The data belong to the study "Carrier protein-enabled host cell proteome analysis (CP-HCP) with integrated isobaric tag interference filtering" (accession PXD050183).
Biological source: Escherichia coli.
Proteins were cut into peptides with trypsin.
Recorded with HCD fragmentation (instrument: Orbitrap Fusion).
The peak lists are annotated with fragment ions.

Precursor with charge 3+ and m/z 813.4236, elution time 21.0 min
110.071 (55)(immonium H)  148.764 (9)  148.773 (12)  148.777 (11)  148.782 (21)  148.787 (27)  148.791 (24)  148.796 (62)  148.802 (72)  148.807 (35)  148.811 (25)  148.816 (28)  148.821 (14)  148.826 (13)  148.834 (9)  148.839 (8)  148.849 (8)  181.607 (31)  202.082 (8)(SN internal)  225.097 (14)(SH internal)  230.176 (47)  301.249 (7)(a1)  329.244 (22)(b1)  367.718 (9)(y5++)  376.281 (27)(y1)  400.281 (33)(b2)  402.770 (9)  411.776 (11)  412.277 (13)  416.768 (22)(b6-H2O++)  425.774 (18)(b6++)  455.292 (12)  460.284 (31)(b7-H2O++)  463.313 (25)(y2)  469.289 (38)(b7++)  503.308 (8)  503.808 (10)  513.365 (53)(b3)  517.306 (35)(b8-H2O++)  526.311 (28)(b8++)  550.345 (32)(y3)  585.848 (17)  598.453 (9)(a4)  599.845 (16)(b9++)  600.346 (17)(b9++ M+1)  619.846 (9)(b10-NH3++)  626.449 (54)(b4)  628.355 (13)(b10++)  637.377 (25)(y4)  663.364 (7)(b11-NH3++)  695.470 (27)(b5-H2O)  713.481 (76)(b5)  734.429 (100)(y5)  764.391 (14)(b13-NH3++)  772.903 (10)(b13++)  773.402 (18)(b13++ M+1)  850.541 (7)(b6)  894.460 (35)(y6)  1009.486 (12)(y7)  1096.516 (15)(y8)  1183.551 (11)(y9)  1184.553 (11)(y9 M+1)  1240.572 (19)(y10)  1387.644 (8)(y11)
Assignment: [TMT6plex]-VALLSHSNFGSSDC[Carbamidomethyl]PSSSK[TMT6plex] - firm
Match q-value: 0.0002
Source protein: NADP-dependent malic enzyme (maeB, P76558)
Organism: Escherichia coli
Neutral mass: 2437.249 Da